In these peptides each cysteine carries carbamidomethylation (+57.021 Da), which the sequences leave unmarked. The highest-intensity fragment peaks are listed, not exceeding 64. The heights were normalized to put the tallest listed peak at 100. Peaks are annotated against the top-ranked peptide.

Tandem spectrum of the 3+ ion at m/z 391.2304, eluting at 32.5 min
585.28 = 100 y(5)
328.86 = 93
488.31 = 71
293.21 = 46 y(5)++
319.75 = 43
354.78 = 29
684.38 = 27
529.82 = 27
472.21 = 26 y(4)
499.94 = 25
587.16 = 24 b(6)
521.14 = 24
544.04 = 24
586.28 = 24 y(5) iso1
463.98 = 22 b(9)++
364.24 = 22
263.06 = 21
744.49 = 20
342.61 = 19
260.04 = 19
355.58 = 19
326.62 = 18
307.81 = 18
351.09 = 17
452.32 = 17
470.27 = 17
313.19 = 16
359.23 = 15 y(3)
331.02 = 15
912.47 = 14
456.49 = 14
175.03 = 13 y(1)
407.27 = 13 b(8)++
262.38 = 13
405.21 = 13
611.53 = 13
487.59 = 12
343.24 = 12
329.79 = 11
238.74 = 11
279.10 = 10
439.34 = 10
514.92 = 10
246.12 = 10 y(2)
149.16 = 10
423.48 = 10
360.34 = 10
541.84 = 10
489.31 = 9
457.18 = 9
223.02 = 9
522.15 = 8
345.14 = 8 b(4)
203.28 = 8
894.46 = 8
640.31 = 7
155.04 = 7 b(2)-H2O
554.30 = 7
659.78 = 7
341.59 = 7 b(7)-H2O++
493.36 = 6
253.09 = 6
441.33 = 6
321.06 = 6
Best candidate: DGATELLLLAR
Assignment confidence: 0.60
Not ruled out: TGAEEVLLLAR (0.25); IREGEVEVLK (0.05)

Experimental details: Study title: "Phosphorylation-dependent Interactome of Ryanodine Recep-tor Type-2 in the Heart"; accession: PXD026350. The sample was sourced from Mus musculus. For digestion, trypsin was used. MS2 spectra: CID, acquired on LTQ Orbitrap Discovery. Expect fragment mass errors of up to 0.5 m/z.